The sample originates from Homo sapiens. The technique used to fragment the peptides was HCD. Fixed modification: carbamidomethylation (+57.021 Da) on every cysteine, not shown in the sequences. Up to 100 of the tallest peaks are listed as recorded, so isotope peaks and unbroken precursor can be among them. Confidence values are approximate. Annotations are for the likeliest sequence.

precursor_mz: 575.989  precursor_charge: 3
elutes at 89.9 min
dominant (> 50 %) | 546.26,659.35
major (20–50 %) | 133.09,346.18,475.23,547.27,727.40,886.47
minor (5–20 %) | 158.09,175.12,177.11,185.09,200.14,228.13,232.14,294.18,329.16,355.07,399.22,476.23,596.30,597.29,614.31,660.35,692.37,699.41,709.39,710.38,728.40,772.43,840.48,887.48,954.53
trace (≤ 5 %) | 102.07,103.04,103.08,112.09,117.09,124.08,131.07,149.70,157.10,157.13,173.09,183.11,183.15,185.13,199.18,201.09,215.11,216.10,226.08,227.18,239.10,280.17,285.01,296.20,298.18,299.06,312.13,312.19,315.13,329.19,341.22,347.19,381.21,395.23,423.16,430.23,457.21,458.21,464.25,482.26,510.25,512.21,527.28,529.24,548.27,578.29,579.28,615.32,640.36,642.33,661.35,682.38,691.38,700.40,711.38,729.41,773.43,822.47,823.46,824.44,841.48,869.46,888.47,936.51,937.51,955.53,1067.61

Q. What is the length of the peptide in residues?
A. A total of 16 residues.

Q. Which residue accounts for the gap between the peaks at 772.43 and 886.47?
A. A residue mass of 114.04, that of asparagine (N), matches the observed gap of 114.04.

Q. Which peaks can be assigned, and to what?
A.
175.12,y(1)+ +R
232.14,y(2)+ +G
346.18,y(3)+ +N
475.23,y(4)+ +E
546.26,y(5)+ +A
659.35,y(6)+ +L
772.43,y(7)+ +L
886.47,y(8)+ +N
185.09,b(2)+ +SP
298.18,b(3)+ +L
399.22,b(4)+ +T
614.31,b(6)+ +TN
727.40,b(7)+ +L
840.48,b(8)+ +I
954.53,b(9)+ +N
1067.61,b(10)+ +L
158.09,y(1)-NH3+
215.11,y(2)-NH3+
329.16,y(3)-NH3+
457.21,y(4)-H2O+
529.24,y(5)-NH3+
642.33,y(6)-NH3+
869.46,y(8)-NH3+
280.17,b(3)-H2O+
381.21,b(4)-H2O+
482.26,b(5)-H2O+
596.30,b(6)-H2O+
597.29,b(6)-NH3+
709.39,b(7)-H2O+
822.47,b(8)-H2O+
936.51,b(9)-H2O+
157.10,a(2)+
699.41,a(7)+
157.13,LA-CO internal
173.09,AE-CO internal
185.13,LA internal
199.18,LI-CO internal
200.14,NL-CO internal
201.09,AE internal
216.10,TN internal
227.18,LI internal
228.13,NL internal
294.18,PLT-H2O internal
312.19,PLT internal
315.13,AEN internal
341.22,NLI internal
430.23,LTTN internal
527.28,PLTTN internal
112.09,immonium R-NH3
347.19,y(3)+ isotope
476.23,y(4)+ isotope
547.27,y(5)+ isotope
548.27,y(5)+ 2nd isotope
615.32,b(6)+ isotope
660.35,y(6)+ isotope
661.35,y(6)+ 2nd isotope
700.40,a(7)+ isotope
728.40,b(7)+ isotope
729.41,b(7)+ 2nd isotope
773.43,y(7)+ isotope
841.48,b(8)+ isotope
887.48,y(8)+ isotope
955.53,b(9)+ isotope

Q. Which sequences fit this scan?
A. SPLTTNLINLLAENGR
Probability: 99%

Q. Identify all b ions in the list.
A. b2, b3, b4, b6, b7, b8, b9 and b10.

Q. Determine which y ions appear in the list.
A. y1, y2, y3, y4, y5, y6, y7 and y8.

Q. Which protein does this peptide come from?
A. ATP synthase peripheral stalk subunit OSCP, mitochondrial (ATP5PO, P48047), residues 102 to 117.